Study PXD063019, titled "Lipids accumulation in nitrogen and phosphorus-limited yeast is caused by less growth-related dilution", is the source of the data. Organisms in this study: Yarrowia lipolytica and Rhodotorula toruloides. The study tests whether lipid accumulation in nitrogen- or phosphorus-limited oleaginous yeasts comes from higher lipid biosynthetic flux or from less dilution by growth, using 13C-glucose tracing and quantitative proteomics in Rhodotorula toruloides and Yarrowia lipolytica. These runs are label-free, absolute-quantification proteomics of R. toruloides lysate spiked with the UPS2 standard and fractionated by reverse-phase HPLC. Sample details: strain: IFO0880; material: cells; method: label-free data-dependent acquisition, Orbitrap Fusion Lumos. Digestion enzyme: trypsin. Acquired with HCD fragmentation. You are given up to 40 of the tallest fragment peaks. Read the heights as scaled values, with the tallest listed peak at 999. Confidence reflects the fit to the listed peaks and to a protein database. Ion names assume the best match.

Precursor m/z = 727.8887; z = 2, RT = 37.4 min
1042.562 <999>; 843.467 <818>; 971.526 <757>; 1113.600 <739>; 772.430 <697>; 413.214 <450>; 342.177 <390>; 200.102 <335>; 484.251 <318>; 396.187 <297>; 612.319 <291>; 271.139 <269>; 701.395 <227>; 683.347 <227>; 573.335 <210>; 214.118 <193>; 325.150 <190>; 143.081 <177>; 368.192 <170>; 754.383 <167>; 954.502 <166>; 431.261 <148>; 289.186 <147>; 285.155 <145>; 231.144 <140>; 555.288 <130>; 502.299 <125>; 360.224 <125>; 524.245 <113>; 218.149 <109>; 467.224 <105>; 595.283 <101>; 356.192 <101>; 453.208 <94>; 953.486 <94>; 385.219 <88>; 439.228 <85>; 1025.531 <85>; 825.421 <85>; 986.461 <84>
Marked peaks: {"218.149": "y2 +AK", "289.186": "y3 +A", "360.224": "y4 +A", "431.261": "y5 +A", "502.299": "y6 +A", "573.335": "y7 +A", "701.395": "y8 +Q", "772.430": "y9 +A", "843.467": "y10 +A", "971.526": "y11 +Q", "1042.562": "y12 +A", "1113.600": "y13 +A", "143.081": "b2 +AA", "214.118": "b3 +A", "342.177": "b4 +Q", "413.214": "b5 +A", "484.251": "b6 +A", "683.347": "b8 +QA", "754.383": "b9 +A", "953.486": "b11 +QA", "954.502": "y11-NH3", "1025.531": "y12-NH3", "325.150": "b4-NH3", "396.187": "b5-NH3", "467.224": "b6-NH3", "595.283": "b7-NH3", "385.219": "a5", "200.102": "int. AQ", "271.139": "int. AAQ", "285.155": "int. AAAA"}
Possible identities:
#1 AAAQAAQAAQAAAAAAK 99%
Formula: C60H103N21O21
Backbone bonds with an ion: 14 of 16
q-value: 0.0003
From protein: BY PROTMAP: gi|472587178|gb|EMS24677.1| F-box and WD-40 domain protein 1/11 [Rhodosporidium toruloides NP11] gi|647394634|emb|CDR35867.1| RHTO0S01e08966g1_1 [Rhodosporidium toruloides] (FGENESH: predicted gene_2.481, A0A0K3CE46)
Residues: 301-317
Precursor neutral mass: 1453.763 Da